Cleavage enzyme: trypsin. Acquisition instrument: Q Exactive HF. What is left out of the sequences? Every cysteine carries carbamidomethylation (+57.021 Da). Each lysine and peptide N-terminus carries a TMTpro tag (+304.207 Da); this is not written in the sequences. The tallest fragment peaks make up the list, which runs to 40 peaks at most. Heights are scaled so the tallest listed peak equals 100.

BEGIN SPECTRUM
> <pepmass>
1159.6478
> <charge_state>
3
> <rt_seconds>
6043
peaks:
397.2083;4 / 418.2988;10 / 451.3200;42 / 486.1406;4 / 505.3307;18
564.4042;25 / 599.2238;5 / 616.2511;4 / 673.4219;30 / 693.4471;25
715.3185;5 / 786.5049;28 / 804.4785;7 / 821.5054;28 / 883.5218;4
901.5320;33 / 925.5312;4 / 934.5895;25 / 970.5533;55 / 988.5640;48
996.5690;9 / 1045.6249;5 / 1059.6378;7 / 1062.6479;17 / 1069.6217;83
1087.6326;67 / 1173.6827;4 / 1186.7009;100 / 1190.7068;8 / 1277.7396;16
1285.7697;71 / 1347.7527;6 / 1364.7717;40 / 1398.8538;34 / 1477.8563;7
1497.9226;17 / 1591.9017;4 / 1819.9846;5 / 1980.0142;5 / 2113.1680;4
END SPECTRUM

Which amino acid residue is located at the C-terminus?
Lysine, K.

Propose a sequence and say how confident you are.
LSPALDSVVVIVCGGNNISSQQLQELK
Assignment confidence: 99%

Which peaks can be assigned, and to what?
PALD internal 397.2083, b1 418.2988, y1 451.3200, b2 505.3307, y2 564.4042, b4 673.4219, y3 693.4471, b5 786.5049, y4-NH3 804.4785, y4 821.5054, b6-H2O 883.5218, b6 901.5320, y5 934.5895, b7-H2O 970.5533, b7 988.5640, y6-NH3 1045.6249, a8 1059.6378, y6 1062.6479, b8-H2O 1069.6217, b8 1087.6326, y7-NH3 1173.6827, b9 1186.7009, y7 1190.7068, y8 1277.7396, b10 1285.7697, y9-NH3 1347.7527, y9 1364.7717, b11 1398.8538, y10 1477.8563, b12 1497.9226, y11 1591.9017, y14 1819.9846, y15 1980.0142, b18 2113.1680

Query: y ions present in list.
y1, y2, y3, y4, y5, y6, y7, y8, y9, y10, y11, y14 and y15.

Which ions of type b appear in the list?
b1, b2, b4, b5, b6, b7, b8, b9, b10, b11, b12 and b18.

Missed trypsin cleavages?
The peptide contains none.